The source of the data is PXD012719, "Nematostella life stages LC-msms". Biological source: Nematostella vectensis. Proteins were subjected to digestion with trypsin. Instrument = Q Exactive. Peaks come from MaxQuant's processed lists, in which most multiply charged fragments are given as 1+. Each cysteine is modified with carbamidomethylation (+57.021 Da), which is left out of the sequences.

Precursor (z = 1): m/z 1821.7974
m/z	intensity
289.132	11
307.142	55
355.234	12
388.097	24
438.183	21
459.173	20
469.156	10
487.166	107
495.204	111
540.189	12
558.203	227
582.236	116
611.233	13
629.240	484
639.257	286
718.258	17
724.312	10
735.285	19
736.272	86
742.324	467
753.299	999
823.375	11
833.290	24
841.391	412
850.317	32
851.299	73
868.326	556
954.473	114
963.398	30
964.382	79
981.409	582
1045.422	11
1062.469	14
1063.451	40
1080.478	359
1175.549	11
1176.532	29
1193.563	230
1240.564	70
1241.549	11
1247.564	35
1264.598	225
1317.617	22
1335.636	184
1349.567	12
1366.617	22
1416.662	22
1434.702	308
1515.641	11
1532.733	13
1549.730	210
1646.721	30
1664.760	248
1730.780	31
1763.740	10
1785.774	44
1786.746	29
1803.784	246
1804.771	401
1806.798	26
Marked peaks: 307.142: y2 | 438.183: y3 | 495.204: y4 | 582.236: y5 | 639.257: y6 | 753.299: y7 | 868.326: y8 | 981.409: y9 | 1080.478: y10 | 1193.563: y11 | 1264.598: y12 | 1335.636: y13 | 1434.702: y14 | 1549.730: y15 | 1664.760: y16 | 388.097: b3 | 487.166: b4 | 558.203: b5 | 629.240: b6 | 742.324: b7 | 841.391: b8 | 954.473: b9 | 1240.564: b12 | 289.132: y2-H2O | 850.317: y8-H2O | 851.299: y8-NH3 | 963.398: y9-H2O | 964.382: y9-NH3 | 1062.469: y10-H2O | 1063.451: y10-NH3 | 1175.549: y11-H2O | 1176.532: y11-NH3 | 1247.564: y12-NH3 | 1317.617: y13-H2O | 823.375: b8-H2O | 1366.617: b14-H2O | 459.173: a4 | 1803.784: parent-H2O | 1804.771: parent-NH3 | 355.234: internal-VAAL
Putative peptide: (ac)-DDDVAALVIDNGSGMCK
Probability correct: 0.99
Modifications: acetylation on the N-terminus | Backbone bonds with an ion: 15 of 16 | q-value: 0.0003 | Organism: Nematostella vectensis | Precursor neutral mass: 1820.790 Da | Stretches of unproven order: C16-K17